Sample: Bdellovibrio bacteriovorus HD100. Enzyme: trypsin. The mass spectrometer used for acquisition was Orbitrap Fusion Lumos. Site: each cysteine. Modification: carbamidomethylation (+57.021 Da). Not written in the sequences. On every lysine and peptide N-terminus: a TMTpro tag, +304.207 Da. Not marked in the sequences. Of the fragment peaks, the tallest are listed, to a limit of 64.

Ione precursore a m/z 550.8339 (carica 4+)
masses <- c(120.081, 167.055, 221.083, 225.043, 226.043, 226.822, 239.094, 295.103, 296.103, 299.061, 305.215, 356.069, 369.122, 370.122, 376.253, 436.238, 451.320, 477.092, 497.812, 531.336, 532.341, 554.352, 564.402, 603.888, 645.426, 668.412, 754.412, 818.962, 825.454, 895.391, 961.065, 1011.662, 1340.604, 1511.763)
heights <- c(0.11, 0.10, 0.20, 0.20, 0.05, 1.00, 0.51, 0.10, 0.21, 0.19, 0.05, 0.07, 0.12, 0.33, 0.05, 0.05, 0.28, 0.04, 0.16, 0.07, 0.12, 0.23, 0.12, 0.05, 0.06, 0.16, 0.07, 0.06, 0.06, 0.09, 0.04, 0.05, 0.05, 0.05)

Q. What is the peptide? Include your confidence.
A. DKAALVEWDLK (very high)

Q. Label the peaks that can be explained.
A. 451.320 = y1 +K | 564.402 = y2 +L | 497.812 = b4²⁺ | 554.352 = b5²⁺ +L | 603.888 = b6²⁺ +V | 668.412 = b7²⁺ +E | 818.962 = b9²⁺ +WD | 305.215 = intact tag